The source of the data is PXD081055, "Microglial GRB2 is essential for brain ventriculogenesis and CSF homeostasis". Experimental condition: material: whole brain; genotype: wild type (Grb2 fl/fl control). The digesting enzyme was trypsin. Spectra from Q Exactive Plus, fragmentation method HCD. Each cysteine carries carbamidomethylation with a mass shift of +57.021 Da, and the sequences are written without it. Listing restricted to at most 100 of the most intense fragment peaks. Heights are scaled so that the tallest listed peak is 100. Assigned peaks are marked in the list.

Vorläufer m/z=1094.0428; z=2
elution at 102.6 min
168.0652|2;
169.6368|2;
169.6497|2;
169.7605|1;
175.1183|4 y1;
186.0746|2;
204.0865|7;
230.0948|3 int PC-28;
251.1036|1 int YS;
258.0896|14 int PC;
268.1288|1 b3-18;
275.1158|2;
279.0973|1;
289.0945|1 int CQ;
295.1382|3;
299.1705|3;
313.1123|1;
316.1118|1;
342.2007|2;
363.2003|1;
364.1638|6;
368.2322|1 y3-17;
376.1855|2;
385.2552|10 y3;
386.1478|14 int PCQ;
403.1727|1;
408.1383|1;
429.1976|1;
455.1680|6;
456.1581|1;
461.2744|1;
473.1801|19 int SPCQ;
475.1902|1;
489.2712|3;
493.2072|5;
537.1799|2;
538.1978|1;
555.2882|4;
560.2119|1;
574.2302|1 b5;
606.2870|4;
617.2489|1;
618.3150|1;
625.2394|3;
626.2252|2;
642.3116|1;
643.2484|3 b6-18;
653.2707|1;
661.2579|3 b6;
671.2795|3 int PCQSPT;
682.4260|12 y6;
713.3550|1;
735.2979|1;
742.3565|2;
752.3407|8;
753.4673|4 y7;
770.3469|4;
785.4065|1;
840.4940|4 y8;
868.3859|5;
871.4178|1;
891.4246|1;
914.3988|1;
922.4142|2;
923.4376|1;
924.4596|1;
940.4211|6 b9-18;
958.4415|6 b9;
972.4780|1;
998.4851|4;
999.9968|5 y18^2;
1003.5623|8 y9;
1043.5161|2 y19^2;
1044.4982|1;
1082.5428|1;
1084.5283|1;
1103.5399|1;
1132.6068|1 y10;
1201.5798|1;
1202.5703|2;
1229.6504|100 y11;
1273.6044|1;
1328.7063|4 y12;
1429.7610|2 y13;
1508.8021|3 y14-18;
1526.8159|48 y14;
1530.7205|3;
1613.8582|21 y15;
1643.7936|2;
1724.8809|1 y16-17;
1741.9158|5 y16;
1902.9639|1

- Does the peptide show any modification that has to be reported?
  No modification to report.

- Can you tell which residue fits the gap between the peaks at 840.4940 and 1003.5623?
  The step is 163.0683; tyrosine (Y) has residue mass 163.0633 and matches it.

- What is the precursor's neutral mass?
  It comes to 2186.071 Da, via (m/z − 1.00728) × 2.

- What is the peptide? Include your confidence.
  TSPCQSPTVPEYSAPSLPIR (99%)